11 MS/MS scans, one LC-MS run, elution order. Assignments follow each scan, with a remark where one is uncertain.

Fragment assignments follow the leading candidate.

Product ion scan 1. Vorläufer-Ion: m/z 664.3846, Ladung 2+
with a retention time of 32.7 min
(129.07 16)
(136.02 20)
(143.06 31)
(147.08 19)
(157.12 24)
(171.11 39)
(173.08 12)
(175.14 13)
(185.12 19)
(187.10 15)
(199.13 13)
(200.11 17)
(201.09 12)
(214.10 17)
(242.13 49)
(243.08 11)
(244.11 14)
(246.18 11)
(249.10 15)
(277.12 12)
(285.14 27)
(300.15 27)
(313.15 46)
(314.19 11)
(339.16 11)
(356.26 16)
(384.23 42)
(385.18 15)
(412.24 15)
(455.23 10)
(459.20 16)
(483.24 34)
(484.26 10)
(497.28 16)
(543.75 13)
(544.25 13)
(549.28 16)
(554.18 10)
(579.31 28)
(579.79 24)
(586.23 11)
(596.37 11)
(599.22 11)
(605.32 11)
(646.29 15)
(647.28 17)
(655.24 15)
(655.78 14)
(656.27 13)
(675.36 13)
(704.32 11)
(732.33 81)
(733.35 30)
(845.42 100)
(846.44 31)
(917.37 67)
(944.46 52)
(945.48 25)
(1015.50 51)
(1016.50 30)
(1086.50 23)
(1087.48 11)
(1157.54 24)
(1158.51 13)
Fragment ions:
147.08: y1
246.18: y2
675.36: y6
732.33: y7
845.42: y8
944.46: y9
1015.50: y10
1086.50: y11
543.75: y11^2
1157.54: y12
171.11: b2
242.13: b3
313.15: b4
384.23: b5
483.24: b6
596.37: b7
129.07: y1-18
143.06: a2
214.10: a3
285.14: a4
455.23: a6
356.26: y3-18 or a5
579.31: y12^2 or b7-17
655.24: precursor-18^2
385.18: b5 13C
484.26: b6 13C
733.35: y7 13C
846.44: y8 13C
945.48: y9 13C
1016.50: y10 13C
1087.48: y11 13C
1158.51: y12 13C
Proposed peptide: AVAAAVLGDAN[+0.9840]KVK
Certainty: 90%
Order not shown by the fragments: A1-V2, D9-K12

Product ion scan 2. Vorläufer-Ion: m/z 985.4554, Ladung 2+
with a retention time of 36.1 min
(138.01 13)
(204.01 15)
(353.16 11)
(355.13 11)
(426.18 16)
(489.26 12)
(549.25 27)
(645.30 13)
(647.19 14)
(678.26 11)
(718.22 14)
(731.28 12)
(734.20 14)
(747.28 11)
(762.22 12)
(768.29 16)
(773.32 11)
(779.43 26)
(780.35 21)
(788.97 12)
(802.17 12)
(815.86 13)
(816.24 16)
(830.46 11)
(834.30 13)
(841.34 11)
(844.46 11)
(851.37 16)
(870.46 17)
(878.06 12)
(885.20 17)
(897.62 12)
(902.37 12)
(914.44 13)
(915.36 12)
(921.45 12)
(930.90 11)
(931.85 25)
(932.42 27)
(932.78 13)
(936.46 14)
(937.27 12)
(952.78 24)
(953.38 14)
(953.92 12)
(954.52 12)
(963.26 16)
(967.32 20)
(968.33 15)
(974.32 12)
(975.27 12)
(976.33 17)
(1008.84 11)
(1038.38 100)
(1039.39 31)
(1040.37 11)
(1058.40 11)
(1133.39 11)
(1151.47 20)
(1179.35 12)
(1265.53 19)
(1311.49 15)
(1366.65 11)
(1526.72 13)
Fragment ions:
549.25: y4
678.26: y5
779.43: y6
1038.38: y9
1151.47: y10
1265.53: y11
1366.65: y12
1526.72: y13
932.42: b9
762.22: y6-17
355.13: b4-18
426.18: b5-18
802.17: b8-17
914.44: b9-18
976.33: precursor-18^2
1039.39: y9 13C
Proposed peptide: N[+0.9840]GISAC[+57.0215]TNIGTTTELNM[+15.9949]R
Certainty: 90%
Order not shown by the fragments: N1-A5, G10-T12, L15-R18

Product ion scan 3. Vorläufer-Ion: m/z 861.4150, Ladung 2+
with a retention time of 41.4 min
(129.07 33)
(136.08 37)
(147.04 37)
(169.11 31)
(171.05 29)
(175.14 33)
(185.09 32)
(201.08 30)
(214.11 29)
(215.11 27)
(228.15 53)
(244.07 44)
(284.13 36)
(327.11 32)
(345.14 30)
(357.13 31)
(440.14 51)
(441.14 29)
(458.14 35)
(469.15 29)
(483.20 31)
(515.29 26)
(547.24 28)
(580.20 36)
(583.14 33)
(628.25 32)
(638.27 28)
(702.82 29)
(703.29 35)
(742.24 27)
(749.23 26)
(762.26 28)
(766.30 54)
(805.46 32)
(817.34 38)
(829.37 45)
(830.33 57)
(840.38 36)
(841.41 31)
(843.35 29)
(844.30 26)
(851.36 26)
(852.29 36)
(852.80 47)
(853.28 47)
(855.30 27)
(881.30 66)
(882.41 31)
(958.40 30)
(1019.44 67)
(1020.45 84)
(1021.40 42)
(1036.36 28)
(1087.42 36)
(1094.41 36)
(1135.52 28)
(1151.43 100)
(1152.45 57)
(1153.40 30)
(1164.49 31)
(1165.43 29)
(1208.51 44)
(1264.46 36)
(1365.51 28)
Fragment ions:
147.04: y1
580.20: y5
766.30: y6
881.30: y7
1094.41: y9
1151.43: y10
1264.46: y11
1365.51: y12
214.11: b2
357.13: b3
458.14: b4
628.25: b6
742.24: b7
129.07: y1-18
749.23: y6-17
440.14: b4-18
852.29: precursor-18^2
882.41: y7 13C
1152.45: y10 13C
Proposed peptide: VNE[+14.0157]TLGNVDWTQM[+15.9949]GK
Certainty: 80%

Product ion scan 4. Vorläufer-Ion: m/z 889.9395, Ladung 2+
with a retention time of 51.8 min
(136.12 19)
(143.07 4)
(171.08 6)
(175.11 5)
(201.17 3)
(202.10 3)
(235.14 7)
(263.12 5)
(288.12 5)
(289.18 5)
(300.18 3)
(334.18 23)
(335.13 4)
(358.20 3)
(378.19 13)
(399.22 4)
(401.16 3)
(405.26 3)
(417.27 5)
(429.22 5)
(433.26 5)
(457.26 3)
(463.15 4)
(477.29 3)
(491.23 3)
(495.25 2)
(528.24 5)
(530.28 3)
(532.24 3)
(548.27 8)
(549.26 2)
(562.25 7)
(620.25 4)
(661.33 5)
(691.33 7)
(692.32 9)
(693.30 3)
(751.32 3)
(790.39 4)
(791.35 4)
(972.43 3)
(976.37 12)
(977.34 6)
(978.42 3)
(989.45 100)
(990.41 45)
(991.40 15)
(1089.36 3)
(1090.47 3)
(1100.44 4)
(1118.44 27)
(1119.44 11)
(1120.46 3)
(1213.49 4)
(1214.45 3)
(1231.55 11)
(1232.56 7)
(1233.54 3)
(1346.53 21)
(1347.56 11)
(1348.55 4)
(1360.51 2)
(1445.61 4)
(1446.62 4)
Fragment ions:
175.11: y1
417.27: y3
532.24: y4
692.32: y5
791.35: y6
989.45: y8
495.25: y8^2
1118.44: y9
1231.55: y10
1346.53: y11
1445.61: y12
171.08: b2
334.18: b3
433.26: b4
548.27: b5
661.33: b6
790.39: b7
399.22: y3-18
972.43: y8-17
1100.44: y9-18
1213.49: y10-18
530.28: b5-18
143.07: a2
405.26: a4
136.12: imm. Y
549.26: b5 13C
693.30: y5 13C
990.41: y8 13C
1119.44: y9 13C
1214.45: y10-18 13C
1232.56: y10 13C
1347.56: y11 13C
1446.62: y12 13C
Proposed peptide: AVYVDLEPTVC[+57.0215]DE[+14.0157]VR
Certainty: 70%

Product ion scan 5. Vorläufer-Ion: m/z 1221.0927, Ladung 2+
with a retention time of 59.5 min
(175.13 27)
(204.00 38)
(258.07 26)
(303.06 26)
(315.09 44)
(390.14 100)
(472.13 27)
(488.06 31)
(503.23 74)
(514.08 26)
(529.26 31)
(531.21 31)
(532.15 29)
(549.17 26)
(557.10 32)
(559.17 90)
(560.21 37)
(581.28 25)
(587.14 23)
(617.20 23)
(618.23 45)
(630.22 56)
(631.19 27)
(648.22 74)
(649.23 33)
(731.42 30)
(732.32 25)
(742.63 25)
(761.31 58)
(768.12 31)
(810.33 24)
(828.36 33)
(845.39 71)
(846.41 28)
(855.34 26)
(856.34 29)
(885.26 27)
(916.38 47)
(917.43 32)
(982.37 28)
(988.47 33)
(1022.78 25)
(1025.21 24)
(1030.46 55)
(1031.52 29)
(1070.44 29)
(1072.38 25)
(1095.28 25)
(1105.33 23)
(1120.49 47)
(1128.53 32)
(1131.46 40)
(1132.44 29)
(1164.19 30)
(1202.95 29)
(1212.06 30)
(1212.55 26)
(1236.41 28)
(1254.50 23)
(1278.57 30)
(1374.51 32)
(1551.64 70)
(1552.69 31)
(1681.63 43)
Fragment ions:
175.13: y1
303.06: y2
390.14: y3
503.23: y4
618.23: y5
731.42: y6
845.39: y7
916.38: y8
828.36: y7-17
810.33: y15-18^2
488.06: b5-18
559.17: b6-18
549.17: a6
1212.55: precursor-17^2
560.21: b6-18 13C
846.41: y7 13C
917.43: y8 13C
Proposed peptide: SVFDGAIIDGADFTDANLDLSQR as its M+1 isotope
Certainty: 90%
Order not shown by the fragments: S1-D15

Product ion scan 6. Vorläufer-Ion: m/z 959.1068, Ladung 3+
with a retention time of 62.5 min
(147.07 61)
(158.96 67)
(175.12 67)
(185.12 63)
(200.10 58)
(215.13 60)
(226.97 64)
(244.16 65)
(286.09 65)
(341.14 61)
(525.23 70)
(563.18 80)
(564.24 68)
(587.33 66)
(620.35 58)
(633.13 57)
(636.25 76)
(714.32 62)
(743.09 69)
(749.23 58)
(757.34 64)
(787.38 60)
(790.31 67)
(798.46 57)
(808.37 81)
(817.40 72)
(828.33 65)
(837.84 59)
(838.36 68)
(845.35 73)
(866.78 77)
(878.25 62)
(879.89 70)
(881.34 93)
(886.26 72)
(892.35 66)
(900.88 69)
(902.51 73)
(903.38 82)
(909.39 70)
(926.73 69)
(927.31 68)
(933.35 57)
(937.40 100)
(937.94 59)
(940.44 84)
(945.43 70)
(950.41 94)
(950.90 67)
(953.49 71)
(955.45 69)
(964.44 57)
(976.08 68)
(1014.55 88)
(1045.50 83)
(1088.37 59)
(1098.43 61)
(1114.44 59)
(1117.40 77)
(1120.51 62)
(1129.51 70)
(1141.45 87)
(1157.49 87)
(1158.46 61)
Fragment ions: nothing assigned
Proposed peptide: no reliable match

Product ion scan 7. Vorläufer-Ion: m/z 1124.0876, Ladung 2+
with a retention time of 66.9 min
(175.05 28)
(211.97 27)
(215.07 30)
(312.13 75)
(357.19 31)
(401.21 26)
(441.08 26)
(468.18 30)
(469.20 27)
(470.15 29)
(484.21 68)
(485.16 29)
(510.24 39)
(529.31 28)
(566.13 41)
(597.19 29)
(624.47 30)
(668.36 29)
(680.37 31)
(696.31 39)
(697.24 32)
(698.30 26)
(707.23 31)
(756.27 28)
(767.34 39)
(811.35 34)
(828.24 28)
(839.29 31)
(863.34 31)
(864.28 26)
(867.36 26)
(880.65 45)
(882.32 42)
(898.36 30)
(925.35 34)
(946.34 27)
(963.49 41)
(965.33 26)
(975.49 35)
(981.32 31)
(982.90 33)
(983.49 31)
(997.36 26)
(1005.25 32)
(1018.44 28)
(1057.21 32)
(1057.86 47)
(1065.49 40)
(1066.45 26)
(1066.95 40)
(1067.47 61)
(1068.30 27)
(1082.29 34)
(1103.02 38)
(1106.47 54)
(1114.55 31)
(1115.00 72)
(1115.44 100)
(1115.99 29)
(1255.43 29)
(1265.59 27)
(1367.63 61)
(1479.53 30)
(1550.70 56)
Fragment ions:
175.05: y1
312.13: y2
484.21: y4
597.19: y5
1065.49: y9
1265.59: y11
1550.70: y14
1018.44: y19^2
211.97: b2
468.18: b5
696.31: b7
767.34: b8
981.32: b10
963.49: b10-18
668.36: a7
1114.55: precursor-18^2
485.16: y4 13C
1066.45: y9 13C
Proposed peptide: NPAGQDIALTAEVQQLLGDHR as its M+1 isotope
Certainty: 98%
Order not shown by the fragments: N1-P2, A3-Q5, D6-I7, L9-T10, A11-E12, V13-L16, G18-D19

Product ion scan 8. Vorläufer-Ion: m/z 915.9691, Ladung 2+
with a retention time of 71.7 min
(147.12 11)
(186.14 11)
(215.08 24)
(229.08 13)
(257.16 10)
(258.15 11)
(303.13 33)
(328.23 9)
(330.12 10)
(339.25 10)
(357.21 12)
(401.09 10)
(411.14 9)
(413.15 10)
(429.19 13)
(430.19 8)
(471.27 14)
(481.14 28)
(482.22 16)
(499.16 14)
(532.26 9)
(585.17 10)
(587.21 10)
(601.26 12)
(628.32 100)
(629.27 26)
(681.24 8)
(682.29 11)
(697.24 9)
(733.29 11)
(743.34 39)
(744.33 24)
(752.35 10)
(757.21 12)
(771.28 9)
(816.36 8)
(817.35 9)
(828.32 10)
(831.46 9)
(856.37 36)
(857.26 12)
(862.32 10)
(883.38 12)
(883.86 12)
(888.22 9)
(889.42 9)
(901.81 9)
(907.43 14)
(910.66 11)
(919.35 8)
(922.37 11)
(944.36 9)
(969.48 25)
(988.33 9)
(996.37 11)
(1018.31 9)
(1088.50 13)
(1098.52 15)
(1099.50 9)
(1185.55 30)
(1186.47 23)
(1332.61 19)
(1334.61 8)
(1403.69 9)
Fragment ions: nothing assigned
Proposed peptide: unknown

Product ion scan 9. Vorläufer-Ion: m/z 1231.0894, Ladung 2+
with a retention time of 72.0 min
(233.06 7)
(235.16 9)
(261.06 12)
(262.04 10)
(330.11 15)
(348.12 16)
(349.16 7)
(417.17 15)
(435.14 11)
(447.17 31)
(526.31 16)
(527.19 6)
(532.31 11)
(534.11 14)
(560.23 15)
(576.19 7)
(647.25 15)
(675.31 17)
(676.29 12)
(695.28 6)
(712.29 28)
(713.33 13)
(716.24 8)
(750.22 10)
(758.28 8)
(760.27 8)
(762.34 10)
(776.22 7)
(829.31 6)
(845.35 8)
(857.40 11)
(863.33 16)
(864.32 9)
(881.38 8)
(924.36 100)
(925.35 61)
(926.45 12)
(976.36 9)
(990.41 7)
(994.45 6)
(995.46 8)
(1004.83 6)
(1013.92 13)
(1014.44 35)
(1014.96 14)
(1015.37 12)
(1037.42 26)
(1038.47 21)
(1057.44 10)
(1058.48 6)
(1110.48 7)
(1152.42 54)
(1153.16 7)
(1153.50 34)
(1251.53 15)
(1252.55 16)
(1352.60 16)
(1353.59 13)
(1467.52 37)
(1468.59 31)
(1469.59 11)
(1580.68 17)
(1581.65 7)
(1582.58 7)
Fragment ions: nothing assigned
Proposed peptide: no reliable match

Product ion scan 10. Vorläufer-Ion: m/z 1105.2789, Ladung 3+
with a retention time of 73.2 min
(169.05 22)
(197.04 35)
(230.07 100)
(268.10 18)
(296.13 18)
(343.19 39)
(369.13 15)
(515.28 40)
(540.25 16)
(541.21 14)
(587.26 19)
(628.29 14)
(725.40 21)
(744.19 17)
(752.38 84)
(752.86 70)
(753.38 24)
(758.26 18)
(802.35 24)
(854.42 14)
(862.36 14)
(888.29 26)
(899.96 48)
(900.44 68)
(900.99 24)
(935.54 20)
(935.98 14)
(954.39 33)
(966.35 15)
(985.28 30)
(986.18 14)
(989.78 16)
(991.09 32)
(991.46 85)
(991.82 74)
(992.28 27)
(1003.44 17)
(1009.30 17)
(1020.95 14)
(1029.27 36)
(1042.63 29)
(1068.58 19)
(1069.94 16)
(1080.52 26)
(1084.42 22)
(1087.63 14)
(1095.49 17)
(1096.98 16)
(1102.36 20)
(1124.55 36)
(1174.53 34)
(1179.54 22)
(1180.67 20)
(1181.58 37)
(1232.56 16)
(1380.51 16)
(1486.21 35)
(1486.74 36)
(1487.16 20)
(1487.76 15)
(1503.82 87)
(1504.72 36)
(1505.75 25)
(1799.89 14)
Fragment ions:
587.26: y5
854.42: y8
985.28: y19^2
1042.63: y20^2
1009.30: b20^2
1174.53: b23^2
369.13: b4-18
Proposed peptide: AISDAKISTSE[+14.0157]IDEVVMVGGSSRIPAVLDLVK
Certainty: 15%
Alternative assignments: SMLHAPPPGLQVSLRPAFSEEAQKILALRR as its M+1 isotope, 10%; AISDAK[+14.0157]ISTSEIDEVVMVGGSSRIPAVLDLVK, 10%; AISDAKISTSEID[+14.0157]EVVMVGGSSRIPAVLDLVK, 5%

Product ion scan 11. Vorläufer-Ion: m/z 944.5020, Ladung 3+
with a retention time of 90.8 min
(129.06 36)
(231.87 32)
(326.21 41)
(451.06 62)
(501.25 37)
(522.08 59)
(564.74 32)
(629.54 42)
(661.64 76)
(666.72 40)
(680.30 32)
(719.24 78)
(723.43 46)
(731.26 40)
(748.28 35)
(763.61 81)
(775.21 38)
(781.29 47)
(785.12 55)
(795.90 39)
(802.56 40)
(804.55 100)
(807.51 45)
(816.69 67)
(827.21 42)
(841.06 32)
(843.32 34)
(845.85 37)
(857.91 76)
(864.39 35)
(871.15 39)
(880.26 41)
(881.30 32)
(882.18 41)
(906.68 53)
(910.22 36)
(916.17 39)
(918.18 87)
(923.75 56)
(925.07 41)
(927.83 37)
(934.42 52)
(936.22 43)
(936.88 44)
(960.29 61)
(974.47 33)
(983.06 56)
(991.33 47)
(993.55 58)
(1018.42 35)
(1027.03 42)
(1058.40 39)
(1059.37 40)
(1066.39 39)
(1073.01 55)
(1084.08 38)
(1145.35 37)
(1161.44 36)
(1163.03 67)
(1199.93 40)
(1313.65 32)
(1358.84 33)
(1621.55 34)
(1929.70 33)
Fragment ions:
451.06: y3
1059.37: y8
845.85: y14^2
1018.42: y17^2
864.39: y23^3
802.56: y6 or y13^2
Proposed peptide: KIGVAVDLSEESAFAVRWAVDHYIR
Certainty: 35%
Alternative assignments: RHAPIHTSAPLLTEQGSGAEILVTGM[+15.9949]K as its M+1 isotope, 5%

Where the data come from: 100–120 l seawater filtered on 3 µm and 0.2 µm filters; SDS/HEPES extraction, magnetic bead (SP3) cleanup, trypsin digestion; C18 nanoLC, 100-min gradient, Orbitrap Fusion DDA with ion-trap MS/MS; label-free spectral counting. Sample details: organism: marine plankton community; material: filtered near-surface seawater particles. The peptides come from proteins digested with trypsin. Instrument = Orbitrap Fusion. MS2 resolution: low (0.5 m/z tolerance).